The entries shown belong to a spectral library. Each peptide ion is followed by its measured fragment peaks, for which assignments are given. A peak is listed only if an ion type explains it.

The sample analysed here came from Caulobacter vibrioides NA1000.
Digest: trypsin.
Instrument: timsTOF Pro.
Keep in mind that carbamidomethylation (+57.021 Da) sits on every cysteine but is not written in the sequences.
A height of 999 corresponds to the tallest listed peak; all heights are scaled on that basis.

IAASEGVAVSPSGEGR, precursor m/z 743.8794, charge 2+
343.194	56	b4
345.138	29	internal-ASEG
418.203	29	y4
444.243	45	a5
454.230	44	b5-H2O
472.240	114	b5
501.264	35	a6
505.236	27	y5
511.251	49	b6-H2O
529.260	105	b6
585.261	34	y6-NH3
600.334	74	a7
602.288	522	y6
610.319	140	b7-H2O
628.330	276	b7
651.818	33	y14++
671.372	31	a8
681.357	76	b8-H2O
689.320	999	y7
699.366	255	b8
770.373	27	y8-H2O
770.438	33	a9
788.390	307	y8
798.434	257	b9
859.426	829	y9
867.462	27	b10-H2O
885.466	96	b10
958.493	130	y10
1015.516	364	y11
1144.558	173	y12
1231.588	84	y13
1302.631	97	y14
1373.661	32	y15
1486.750	709	precursor
Chance of being right: 99%

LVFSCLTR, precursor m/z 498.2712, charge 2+
276.168	82	y2
342.218	63	b3-H2O
361.158	59	internal-SCL
389.257	53	y3
532.248	47	y4-NH3
549.279	60	y4
636.318	131	y5
783.383	999	y6
Chance of being right: 99%

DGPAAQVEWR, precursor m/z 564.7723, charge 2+
252.096	66	b3-H2O
270.112	31	b3
297.157	81	internal-GPAA
299.174	29	internal-AQV
313.149	62	a4
323.135	47	b4-H2O
341.145	145	b4
344.171	26	y2-NH3
350.183	38	y5-H2O++
361.200	192	y2
412.182	121	b5
472.231	54	y3-H2O
490.242	282	y3
512.251	36	a6
540.238	29	b6
556.261	58	precursor-NH3++
589.312	364	y4
596.304	27	internal-PAAQVE
639.305	79	b7
700.337	62	y5-NH3
717.368	743	y5
771.381	26	y6-NH3
788.408	677	y6
842.413	32	y7-NH3
859.442	443	y7
956.497	999	y8
1013.524	186	y9
Chance of being right: 99%

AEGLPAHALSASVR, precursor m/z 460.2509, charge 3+
257.159	143	y2-NH3
280.143	143	internal-AHA
344.193	173	y3-NH3
361.221	125	y3
420.743	329	y8++
454.242	173	precursor-H2O+++
504.786	775	y10++
519.288	714	y5
581.329	130	y12-NH3++
632.374	999	y6
703.400	935	y7
911.509	133	y9
Chance of being right: 99%